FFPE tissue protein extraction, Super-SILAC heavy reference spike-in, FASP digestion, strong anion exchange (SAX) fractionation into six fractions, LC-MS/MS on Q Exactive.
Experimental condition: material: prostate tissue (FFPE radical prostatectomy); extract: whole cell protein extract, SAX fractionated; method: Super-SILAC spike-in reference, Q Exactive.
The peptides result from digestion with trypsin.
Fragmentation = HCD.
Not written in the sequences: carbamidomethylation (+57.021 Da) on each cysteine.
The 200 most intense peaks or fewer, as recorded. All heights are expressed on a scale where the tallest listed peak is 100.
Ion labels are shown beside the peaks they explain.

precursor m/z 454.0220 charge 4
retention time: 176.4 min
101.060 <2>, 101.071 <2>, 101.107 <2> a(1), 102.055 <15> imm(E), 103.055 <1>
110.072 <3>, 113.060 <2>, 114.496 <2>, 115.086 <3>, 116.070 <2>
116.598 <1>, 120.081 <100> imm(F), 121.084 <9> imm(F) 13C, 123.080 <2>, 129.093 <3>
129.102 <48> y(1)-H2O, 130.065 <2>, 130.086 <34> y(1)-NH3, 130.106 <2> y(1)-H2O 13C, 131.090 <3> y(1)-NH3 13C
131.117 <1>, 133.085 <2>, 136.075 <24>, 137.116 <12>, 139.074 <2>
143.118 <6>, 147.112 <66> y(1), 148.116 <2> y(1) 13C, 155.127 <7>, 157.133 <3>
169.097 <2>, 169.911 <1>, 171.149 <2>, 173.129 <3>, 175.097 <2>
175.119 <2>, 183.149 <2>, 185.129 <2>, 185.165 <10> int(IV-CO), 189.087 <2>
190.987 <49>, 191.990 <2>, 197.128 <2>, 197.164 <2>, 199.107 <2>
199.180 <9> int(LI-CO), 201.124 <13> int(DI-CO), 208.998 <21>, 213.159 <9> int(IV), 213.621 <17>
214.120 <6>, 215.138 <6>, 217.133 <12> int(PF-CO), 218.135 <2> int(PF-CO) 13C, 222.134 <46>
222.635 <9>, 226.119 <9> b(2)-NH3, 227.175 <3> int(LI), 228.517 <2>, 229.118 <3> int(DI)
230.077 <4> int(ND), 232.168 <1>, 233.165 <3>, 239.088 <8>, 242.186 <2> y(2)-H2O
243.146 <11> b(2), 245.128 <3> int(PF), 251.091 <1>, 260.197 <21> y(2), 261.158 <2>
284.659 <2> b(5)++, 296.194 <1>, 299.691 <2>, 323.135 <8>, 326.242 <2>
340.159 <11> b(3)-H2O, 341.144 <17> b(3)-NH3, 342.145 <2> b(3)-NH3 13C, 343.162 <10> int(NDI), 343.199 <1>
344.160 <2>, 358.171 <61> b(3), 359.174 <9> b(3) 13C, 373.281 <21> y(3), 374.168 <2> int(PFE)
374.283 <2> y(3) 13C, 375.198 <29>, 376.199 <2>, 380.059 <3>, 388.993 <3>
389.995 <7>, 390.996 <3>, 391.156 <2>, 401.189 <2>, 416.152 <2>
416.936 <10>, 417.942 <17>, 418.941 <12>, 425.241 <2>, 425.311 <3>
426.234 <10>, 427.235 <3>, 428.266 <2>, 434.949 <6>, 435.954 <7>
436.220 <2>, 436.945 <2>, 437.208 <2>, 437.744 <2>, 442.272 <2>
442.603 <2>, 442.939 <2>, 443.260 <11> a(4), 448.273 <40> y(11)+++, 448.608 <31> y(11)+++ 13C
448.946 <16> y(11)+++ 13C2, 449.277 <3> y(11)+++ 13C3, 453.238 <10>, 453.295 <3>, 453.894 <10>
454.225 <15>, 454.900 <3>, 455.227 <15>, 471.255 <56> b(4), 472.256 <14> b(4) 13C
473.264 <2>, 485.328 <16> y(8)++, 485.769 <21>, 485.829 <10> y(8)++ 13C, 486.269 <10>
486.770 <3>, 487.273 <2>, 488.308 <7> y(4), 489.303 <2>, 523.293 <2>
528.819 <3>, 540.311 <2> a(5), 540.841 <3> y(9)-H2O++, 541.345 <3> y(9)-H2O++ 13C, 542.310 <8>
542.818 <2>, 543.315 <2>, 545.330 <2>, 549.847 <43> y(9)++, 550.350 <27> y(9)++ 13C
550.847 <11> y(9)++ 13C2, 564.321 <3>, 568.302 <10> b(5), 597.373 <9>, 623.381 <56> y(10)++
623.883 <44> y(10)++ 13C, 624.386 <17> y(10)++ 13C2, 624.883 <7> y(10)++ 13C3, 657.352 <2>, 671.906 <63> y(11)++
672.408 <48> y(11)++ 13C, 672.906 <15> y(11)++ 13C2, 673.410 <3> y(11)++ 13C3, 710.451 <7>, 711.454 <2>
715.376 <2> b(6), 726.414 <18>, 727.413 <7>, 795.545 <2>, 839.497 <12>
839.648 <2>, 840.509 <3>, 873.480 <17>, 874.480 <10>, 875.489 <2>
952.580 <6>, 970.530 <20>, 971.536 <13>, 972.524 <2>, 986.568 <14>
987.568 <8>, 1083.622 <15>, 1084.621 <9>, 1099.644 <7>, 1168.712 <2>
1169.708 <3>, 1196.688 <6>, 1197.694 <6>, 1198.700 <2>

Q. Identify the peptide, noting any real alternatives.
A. KNDIPFELRIVDLIK (confidence 0.99)

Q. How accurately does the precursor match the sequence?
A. The deviation from the calculated m/z of 454.0200 is +4.4 ppm.

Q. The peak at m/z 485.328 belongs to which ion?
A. The ion y(8)++ accounts for m/z 485.328: the last 8 residues (LRIVDLIK), charge 2+.

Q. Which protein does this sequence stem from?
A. Glutathione S-transferase theta-1 (GSTT1, P30711), residues 23 to 37.